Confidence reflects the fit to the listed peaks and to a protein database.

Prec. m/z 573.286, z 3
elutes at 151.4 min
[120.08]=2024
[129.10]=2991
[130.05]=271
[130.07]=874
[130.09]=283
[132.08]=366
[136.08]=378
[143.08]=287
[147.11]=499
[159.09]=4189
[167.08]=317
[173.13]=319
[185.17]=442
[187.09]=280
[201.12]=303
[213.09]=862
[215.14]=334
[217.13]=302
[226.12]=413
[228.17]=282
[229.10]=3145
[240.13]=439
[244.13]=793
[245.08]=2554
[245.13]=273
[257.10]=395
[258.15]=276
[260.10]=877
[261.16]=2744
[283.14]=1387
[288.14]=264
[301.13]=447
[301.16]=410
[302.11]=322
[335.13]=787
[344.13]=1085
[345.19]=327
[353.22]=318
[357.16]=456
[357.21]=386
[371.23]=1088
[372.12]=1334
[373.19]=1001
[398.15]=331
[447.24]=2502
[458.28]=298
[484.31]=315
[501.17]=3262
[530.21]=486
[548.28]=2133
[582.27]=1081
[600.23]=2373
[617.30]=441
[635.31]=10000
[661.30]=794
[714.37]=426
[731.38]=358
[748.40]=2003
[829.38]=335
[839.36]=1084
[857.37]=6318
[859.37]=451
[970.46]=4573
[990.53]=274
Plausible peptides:
1. C(+39.99)LDEVKEIISTWNK | likely
Observed mass: 1716.836 Da
Assignments: 635.31: y5, 857.37: b7, 970.46: b8, 159.09: immonium W, 501.17: b4, 229.10: a2, 129.10: y1-H2O, 261.16: y2, 245.08: int. DE, 447.24: y3, 600.23: b5, 548.28: y4, 748.40: y6, 372.12: b3, 371.23: int. KEI, 344.13: a3, 839.36: b7-H2O, 244.13: y2-NH3, 147.11: y1, 301.13: int. WN, 617.30: y5-H2O, 240.13: int. KE-H2O, 257.10: b2, 731.38: y12(2+), 173.13: int. IS-CO, 484.31: int. KEII, 201.12: int. IS, 130.09: y1-NH3, 228.17: int. VK, 258.15: int. KE, 990.53: y8, 288.14: int. TW

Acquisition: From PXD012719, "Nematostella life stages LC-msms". Taxonomy: Nematostella vectensis. Cleavage enzyme: trypsin. Instrument: Q Exactive, HCD.